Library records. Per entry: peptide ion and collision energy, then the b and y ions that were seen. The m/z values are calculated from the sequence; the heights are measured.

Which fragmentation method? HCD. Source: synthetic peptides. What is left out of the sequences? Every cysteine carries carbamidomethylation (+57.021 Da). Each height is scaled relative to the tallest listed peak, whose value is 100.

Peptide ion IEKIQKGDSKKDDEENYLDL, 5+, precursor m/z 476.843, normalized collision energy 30
132.102 <91> (y1)
243.134 <35> (b2)
247.129 <60> (y2)
370.737 <4> (b6(2+))
371.229 <7> (b3)
456.761 <11> (b8(2+))
484.313 <9> (b4)
495.935 <4> (b13(3+))
538.949 <5> (b14(3+))
581.964 <26> (b15(3+))
612.372 <3> (b5)
619.978 <100> (b16(3+))
628.372 <3> (b11(2+))
637.319 <3> (y5)
674.332 <21> (b17(3+))
743.399 <6> (b13(2+))
807.920 <4> (b14(2+))
872.442 <13> (b15(2+))
912.515 <5> (b8)
929.463 <31> (b16(2+))

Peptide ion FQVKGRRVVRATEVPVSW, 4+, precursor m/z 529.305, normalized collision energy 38
205.097 <54> (y1)
276.134 <5> (b2)
292.129 <34> (y2)
375.203 <1> (b3)
409.591 <1> (b10(3+))
433.270 <1> (b11(3+))
436.764 <2> (b7(2+))
466.953 <3> (b12(3+))
486.299 <1> (b8(2+))
509.967 <68> (b13(3+))
542.990 <39> (b14(3+))
575.341 <100> (b15(3+))
608.364 <20> (b16(3+))
613.883 <1> (b10(2+))
637.374 <7> (b17(3+))
656.381 <1> (y17(3+))
699.926 <2> (b12(2+))
716.420 <3> (b6)
764.447 <16> (b13(2+))
813.981 <17> (b14(2+))
862.508 <1> (b15(2+))
912.042 <2> (b16(2+))

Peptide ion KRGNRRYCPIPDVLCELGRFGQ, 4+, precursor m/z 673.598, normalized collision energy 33
147.076 <17> (y1)
204.098 <2> (y2)
285.203 <1> (b2)
339.190 <2> (y6(2+))
351.166 <1> (y3)
396.877 <1> (b9(3+))
434.572 <7> (b10(3+))
456.268 <1> (b4)
466.923 <1> (b11(3+))
483.727 <7> (y8(2+))
505.265 <100> (b12(3+))
507.267 <2> (y4)
538.288 <30> (b13(3+))
540.269 <1> (y9(2+))
564.289 <37> (y5)
575.982 <26> (b14(3+))
629.326 <9> (b15(3+))
651.354 <7> (b10(2+))
672.340 <27> (b16(3+))
677.373 <29> (y6)
695.843 <1> (y12(2+))
699.880 <1> (b11(2+))
710.035 <5> (b17(3+))
729.042 <1> (b18(3+))
757.394 <37> (b12(2+))
781.076 <4> (b19(3+))
806.416 <26> (y7)
806.928 <29> (b13(2+))
830.099 <1> (b20(3+))
849.106 <3> (b21(3+))
863.470 <13> (b14(2+))
966.446 <27> (y8)
1008.007 <4> (b16(2+))
1079.530 <4> (y9)
1178.599 <1> (y10)

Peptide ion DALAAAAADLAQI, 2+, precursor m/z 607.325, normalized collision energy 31
132.102 <29> (y1)
187.071 <45> (b2)
260.160 <37> (y2)
300.155 <100> (b3)
331.198 <9> (y3)
371.193 <66> (b4)
442.230 <76> (b5)
513.267 <64> (b6)
584.304 <63> (b7)
655.341 <24> (b8)
701.383 <6> (y7)
770.368 <28> (b9)
843.457 <6> (y9)

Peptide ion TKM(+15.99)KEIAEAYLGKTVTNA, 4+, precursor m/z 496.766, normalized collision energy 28
169.098 <4> (b4(3+))
204.098 <10> (y2)
230.150 <11> (b2)
374.207 <5> (b6(2+))
409.726 <13> (b7(2+))
474.247 <18> (b8(2+))
509.766 <100> (b9(2+))
527.617 <8> (b14(3+))
560.639 <6> (b15(3+))
591.297 <96> (b10(2+))
594.322 <11> (b16(3+))
619.325 <5> (y12(2+))
632.336 <9> (b17(3+))
647.839 <20> (b11(2+))
690.378 <19> (y7)
747.407 <6> (b6)
790.921 <10> (b14(2+))
818.444 <8> (b7)
840.455 <4> (b15(2+))
890.979 <5> (b16(2+))
1018.524 <10> (b9)
1181.587 <3> (b10)

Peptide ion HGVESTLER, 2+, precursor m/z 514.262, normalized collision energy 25
175.119 <19> (y1)
195.088 <58> (b2)
294.156 <31> (b3)
304.162 <2> (y2)
417.246 <2> (y3)
423.199 <14> (b4)
427.206 <1> (b8(2+))
510.231 <3> (b5)
518.293 <4> (y4)
605.325 <20> (y5)
611.278 <1> (b6)
734.368 <38> (y6)
833.436 <41> (y7)
853.405 <12> (b8)
890.458 <100> (y8)

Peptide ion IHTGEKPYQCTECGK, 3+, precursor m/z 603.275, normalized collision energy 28
147.113 <3> (y1)
204.134 <3> (y2)
251.150 <42> (b2)
352.198 <5> (b3)
364.165 <5> (y3)
382.208 <1> (b7(2+))
441.676 <1> (y7(2+))
463.740 <1> (b8(2+))
493.208 <1> (y4)
527.769 <1> (b9(2+))
538.262 <1> (b5)
571.734 <5> (y9(2+))
594.255 <3> (y5)
607.785 <1> (b10(2+))
635.781 <5> (y10(2+))
658.309 <1> (b11(2+))
666.357 <1> (b6)
700.303 <2> (y11(2+))
722.830 <1> (b12(2+))
728.813 <16> (y12(2+))
754.286 <7> (y6)
779.337 <100> (y13(2+))
802.845 <1> (b13(2+))
831.356 <1> (b14(2+))
847.867 <4> (y14(2+))
882.344 <3> (y7)
1045.408 <2> (y8)
1142.460 <14> (y9)

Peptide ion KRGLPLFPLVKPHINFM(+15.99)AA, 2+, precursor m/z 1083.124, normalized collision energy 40
161.092 <8> (y2)
285.203 <32> (b2)
308.127 <11> (y3)
342.225 <15> (b3)
455.309 <52> (b4)
511.829 <17> (b9(2+))
552.362 <8> (b5)
665.446 <42> (b6)
673.937 <12> (b12(2+))
742.467 <40> (b13(2+))
799.009 <15> (b14(2+))
812.514 <100> (b7)
856.030 <11> (b15(2+))
916.435 <11> (y8)
1022.651 <50> (b9)
1121.719 <75> (b10)
1249.814 <91> (b11)